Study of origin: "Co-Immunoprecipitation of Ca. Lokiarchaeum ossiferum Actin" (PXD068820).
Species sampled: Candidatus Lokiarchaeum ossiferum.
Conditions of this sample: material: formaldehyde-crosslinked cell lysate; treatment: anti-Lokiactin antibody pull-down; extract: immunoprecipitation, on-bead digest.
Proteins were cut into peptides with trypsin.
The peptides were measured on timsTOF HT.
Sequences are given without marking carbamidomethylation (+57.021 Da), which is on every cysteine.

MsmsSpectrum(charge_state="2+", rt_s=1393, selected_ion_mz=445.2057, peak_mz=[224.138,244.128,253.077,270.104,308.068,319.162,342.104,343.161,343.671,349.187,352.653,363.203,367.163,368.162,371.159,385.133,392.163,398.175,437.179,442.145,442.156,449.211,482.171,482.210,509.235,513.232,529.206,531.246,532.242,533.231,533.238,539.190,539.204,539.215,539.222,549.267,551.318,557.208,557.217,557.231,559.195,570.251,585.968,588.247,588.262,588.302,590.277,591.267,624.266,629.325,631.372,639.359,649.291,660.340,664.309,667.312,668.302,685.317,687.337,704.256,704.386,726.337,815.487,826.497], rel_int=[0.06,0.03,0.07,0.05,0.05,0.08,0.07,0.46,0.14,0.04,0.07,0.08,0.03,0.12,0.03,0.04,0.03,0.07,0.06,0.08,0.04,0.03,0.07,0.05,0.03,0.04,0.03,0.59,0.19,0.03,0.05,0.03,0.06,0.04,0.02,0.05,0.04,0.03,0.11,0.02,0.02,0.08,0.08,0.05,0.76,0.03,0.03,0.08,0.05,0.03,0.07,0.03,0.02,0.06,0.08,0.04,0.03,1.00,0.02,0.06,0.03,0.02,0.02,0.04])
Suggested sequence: GFPGPDGDK (almost certain, 98%)
Molecular formula: C39H56N10O14; Calculated monoisotopic mass: 888.3977 Da; Explained intensity: 53%; Cleavages seen: 4 of 8; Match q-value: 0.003; Protein's organism: Candidatus Lokiarchaeum; Observed mass: 888.397 Da; Order taken from the database: G1-F2, P5-D6, G7-K9
Interpreted peaks: y2-H2O 244.128 | y3 319.162 | y7^2+ 343.161 | internal-PGPD 367.163 | y5-H2O 513.232 | y5 531.246 | internal-PGPDGD 539.215 | y6-H2O 570.251 | y6 588.262 | y7-H2O 667.312 | y7 685.317